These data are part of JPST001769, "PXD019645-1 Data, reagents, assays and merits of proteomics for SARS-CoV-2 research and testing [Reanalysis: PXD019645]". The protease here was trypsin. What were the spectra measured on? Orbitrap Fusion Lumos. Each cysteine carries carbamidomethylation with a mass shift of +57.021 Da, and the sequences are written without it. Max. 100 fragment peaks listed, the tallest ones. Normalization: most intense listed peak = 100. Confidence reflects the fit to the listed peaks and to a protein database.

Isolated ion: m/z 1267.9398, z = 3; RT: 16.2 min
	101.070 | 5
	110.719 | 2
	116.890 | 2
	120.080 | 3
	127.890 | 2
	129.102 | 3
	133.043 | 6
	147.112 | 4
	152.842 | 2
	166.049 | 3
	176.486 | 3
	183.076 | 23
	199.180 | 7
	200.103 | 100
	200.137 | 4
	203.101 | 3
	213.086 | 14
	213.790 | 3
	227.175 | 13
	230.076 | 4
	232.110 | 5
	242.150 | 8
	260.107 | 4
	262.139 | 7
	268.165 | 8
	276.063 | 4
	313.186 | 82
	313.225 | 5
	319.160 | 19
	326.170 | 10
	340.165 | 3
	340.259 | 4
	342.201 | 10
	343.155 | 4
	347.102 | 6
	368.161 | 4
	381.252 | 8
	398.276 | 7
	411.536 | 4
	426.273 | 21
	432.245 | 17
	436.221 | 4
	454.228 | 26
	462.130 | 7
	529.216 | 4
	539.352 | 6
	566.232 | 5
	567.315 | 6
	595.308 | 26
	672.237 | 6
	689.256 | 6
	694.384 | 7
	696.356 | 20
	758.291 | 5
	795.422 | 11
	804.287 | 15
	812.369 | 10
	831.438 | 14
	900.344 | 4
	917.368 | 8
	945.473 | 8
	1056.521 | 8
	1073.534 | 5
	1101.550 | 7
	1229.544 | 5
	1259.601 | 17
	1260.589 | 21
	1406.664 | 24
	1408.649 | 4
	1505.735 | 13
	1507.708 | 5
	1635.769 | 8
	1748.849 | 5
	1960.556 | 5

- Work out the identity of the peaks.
  - y1, 147.112
- y2, 262.139
- y3, 319.160
- y4, 432.245
- y5, 595.308
- y7, 831.438
- y8, 945.473
- y9, 1073.534
- y11, 1259.601
- y12, 1406.664
- y13, 1505.735
- b2, 200.103
- b3, 313.186
- b4, 426.273
- b5, 539.352
- b11, 1229.544
- y1-H2O, 129.102
- b2-NH3, 183.076
- a4, 398.276
- int(IL-CO), 199.180
- int(PD), 213.086
- int(IL), 227.175
- int(DN), 230.076
- int(CV-CO), 232.110
- int(QI), 242.150
- int(CV), 260.107
- int(DC), 276.063
- int(PDL), 326.170
- int(ILL), 340.259
- int(LLD), 342.201
- int(CGE), 347.102
- int(PDLQ), 454.228
- int(DCGE), 462.130
- int(PDLQL), 567.315
- int(PDLQLE), 696.356
- imm Q, 101.070
- imm F, 120.080
- imm C(cam), 133.043

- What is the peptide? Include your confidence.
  {"AQILLDCGEDNICVPDLQLEVFGEQNHVYLGDK": "very strong, 99%"}

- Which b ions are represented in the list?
  b2, b3, b4, b5 and b11.

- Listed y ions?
  y1, y2, y3, y4, y5, y7, y8, y9, y11, y12 and y13.